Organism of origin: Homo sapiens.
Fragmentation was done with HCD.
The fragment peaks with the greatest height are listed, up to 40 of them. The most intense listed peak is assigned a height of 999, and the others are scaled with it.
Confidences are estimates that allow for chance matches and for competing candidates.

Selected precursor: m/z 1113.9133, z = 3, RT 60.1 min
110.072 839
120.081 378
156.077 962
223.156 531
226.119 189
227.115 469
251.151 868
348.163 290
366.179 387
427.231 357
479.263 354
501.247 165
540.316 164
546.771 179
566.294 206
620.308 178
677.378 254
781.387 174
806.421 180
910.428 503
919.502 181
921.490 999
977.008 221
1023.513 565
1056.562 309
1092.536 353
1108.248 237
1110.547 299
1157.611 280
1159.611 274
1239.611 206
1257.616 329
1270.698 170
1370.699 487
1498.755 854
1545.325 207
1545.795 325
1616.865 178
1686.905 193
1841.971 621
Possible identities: {"HLDLSTNEISFLQPGAFQALTHLEHLSLAH": 0.99}
PTMs: none; Chemical formula: C151H231N41O45; Precursor error: +4.0 ppm; Backbone bonds with an ion: 22 of 29; Observed mass: 3338.718 Da
Annotation: 156.077 y1 +H | 227.115 y2 +A | 427.231 y4 +SL | 540.316 y5 +L | 677.378 y6 +H | 806.421 y7 +E | 919.502 y8 +L | 1056.562 y9 +H | 1157.611 y10 +T | 1270.698 y11 +L | 1616.865 y14 +FQA | 1841.971 y17 +PGA | 921.490 y17^2 | 251.151 b2 +HL | 366.179 b3 +D | 479.263 b4 +L | 566.294 b5 +S | 781.387 b7 +TN | 910.428 b8 +E | 1023.513 b9 +I | 1110.547 b10 +S | 1257.616 b11 +F | 1370.699 b12 +L | 1498.755 b13 +Q | 977.008 y18-17^2 | 1092.536 b10-18 | 546.771 b10-18^2 | 1239.611 b11-18 | 620.308 b11-18^2 | 223.156 a2 | 226.119 int QP | 501.247 int PGAFQ | 110.072 imm. H | 120.081 imm. F